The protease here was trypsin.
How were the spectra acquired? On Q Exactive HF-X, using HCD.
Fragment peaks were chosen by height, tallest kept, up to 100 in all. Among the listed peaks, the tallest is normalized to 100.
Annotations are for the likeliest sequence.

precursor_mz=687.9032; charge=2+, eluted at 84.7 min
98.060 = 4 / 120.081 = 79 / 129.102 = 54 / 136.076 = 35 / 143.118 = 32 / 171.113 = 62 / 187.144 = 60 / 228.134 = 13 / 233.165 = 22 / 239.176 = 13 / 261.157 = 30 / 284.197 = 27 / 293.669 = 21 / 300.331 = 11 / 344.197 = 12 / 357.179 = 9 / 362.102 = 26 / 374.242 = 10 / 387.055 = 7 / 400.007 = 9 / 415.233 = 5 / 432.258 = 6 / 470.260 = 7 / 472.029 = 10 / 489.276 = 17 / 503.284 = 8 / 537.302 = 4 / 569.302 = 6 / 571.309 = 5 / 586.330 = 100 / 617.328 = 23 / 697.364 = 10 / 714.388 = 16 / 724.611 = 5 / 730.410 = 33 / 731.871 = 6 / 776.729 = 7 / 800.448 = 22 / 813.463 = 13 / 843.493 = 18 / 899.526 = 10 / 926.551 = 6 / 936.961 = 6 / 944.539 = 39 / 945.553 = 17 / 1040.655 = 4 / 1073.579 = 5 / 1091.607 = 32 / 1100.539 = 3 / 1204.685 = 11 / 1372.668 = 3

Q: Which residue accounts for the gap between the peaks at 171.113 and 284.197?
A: The peaks are 113.084 apart, matching leucine or isoleucine (L/I) with residue mass 113.084.

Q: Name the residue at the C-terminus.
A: K, that is, lysine.

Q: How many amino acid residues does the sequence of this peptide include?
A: The peptide has 12 residues.

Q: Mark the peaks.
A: 120.08 -> imm(F), 129.10 -> y1-H2O, 143.12 -> a2, 171.11 -> b2, 228.13 -> internal-IN, 261.16 -> y2, 284.20 -> b3, 357.18 -> internal-INE, 374.24 -> y3, 470.26 -> internal-LINE, 503.28 -> y4, 537.30 -> y9-H2O²⁺, 617.33 -> y5, 730.41 -> y6, 843.49 -> y7, 944.54 -> y8, 1073.58 -> y9-H2O, 1091.61 -> y9, 1204.69 -> y10

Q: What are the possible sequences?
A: VAIFTLINEINK
Probability correct: 0.99